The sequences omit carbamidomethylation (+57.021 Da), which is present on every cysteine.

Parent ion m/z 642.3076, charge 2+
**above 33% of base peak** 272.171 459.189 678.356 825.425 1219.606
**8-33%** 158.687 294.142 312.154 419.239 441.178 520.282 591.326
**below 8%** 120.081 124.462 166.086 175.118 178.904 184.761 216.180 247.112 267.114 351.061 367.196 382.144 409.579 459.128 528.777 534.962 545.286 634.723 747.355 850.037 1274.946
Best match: [-17.0265]-QTVM[+15.9949]FSATFPR
Estimated confidence: 99%
Not ruled out: none found
Mods: cyclisation to pyroglutamate on the N-terminus and oxidation on M4 | Formula: C58H86N14O17S | Intensity explained: 76% | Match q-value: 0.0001 | Organism: Homo sapiens | Order not fixed by the main ion series: Q1-V3
Peak assignments:
- 678.356: y6
- 825.425: y7
- 272.171: y2
- 459.189: b4
- 591.326: y5
- 441.178: b4-H2O
- 312.154: b3
- 520.282: y4
- 294.142: b3-H2O
- 419.239: y3
- 175.118: y1
- 120.081: imm F
- 382.144: internal-M[+15.9949]FS
- 247.112: internal-VM[+15.9949]

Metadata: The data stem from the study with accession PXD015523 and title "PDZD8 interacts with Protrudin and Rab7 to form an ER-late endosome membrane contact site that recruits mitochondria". The sample under study is from Homo sapiens. Cleaved with trypsin. Spectra from Q Exactive Plus. Fragments with a clear isotope pattern were recalculated as singly charged ions.